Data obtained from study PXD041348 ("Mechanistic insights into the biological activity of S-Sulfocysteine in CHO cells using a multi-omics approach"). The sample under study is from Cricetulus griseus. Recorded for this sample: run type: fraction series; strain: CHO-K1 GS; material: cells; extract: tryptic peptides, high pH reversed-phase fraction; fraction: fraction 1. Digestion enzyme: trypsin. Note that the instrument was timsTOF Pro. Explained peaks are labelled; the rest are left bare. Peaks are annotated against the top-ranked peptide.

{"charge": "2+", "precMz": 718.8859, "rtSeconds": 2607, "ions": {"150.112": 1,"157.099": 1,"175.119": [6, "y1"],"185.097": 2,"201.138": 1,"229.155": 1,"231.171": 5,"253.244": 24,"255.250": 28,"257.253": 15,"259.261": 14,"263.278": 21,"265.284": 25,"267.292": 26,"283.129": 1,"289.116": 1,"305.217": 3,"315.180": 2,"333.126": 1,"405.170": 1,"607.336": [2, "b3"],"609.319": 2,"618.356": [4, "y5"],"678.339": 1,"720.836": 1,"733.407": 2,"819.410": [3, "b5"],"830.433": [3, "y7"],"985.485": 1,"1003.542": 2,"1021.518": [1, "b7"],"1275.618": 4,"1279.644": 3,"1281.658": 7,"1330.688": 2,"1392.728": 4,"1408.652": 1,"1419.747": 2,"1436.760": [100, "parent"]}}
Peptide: (tmtpro)-SQSPDTTIQR - favoured, 70%
Observed mass: 1435.757 Da